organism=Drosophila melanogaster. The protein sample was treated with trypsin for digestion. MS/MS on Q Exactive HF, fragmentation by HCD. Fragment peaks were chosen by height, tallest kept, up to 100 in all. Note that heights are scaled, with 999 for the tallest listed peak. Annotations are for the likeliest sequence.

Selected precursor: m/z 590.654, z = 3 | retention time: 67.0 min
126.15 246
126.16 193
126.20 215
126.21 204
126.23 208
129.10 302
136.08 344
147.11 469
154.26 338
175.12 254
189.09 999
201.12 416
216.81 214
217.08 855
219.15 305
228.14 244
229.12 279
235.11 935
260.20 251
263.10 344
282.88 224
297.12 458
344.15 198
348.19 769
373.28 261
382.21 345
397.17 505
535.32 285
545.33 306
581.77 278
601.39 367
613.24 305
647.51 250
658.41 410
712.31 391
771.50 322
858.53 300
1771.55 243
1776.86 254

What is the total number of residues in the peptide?
It has 16 residues.

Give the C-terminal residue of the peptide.
K = lysine.

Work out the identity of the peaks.
147.11 (y1 +K), 260.20 (y2 +L), 373.28 (y3 +L), 601.39 (y5 +VE), 771.50 (y7 +GI), 858.53 (y8 +S), 217.08 (b2 +SE), 613.24 (b5 +VC[Carbamidomethyl]H), 712.31 (b6 +V), 129.10 (y1-H2O), 189.09 (a2), 397.17 (VC[Carbamidomethyl]H internal)

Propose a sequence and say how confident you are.
1. SEVC[Carbamidomethyl]HVVTSGIVELLK	99%

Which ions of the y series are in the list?
y1, y2, y3, y5, y7 and y8.